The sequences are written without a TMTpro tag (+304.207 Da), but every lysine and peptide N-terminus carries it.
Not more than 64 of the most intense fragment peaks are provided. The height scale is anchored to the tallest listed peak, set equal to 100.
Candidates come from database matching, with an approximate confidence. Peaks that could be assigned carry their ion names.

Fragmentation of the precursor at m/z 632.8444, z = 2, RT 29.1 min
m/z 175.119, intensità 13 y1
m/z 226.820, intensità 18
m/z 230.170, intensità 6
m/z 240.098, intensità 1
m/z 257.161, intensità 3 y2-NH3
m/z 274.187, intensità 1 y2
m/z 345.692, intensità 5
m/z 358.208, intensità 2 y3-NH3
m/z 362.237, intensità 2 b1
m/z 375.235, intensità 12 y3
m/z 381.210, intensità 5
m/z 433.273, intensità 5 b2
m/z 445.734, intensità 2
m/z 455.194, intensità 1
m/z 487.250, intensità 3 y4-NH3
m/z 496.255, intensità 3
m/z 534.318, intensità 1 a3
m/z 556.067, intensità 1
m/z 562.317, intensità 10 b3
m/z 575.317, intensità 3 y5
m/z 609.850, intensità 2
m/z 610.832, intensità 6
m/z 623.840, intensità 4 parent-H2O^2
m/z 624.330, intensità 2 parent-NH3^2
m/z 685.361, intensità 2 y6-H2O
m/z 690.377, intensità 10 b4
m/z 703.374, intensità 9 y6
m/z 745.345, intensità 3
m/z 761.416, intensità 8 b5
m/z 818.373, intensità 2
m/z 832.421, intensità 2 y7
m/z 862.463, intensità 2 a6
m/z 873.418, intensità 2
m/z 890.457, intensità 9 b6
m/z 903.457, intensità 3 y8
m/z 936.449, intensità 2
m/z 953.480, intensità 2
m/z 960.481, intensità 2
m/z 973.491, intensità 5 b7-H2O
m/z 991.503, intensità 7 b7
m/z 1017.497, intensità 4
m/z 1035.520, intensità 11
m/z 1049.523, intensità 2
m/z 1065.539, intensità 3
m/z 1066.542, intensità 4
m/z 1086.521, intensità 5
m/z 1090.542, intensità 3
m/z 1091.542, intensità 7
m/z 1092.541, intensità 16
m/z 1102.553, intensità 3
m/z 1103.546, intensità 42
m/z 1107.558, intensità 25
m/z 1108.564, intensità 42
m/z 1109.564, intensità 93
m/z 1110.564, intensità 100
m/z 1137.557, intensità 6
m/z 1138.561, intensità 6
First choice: GAEQAETVR (confidence 99%)
Mods: only the fixed ones
Molecular formula: C46[13C]7H90N14[15N]2O19
Calculated monoisotopic mass: 1263.6744 Da
Error: -0.1 ppm
Explained intensity: 22%
Bond coverage: 8 of 8
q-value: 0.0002
Neutral mass: 1263.674 Da

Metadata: Protease used: trypsin. Instrument | Orbitrap Fusion Lumos.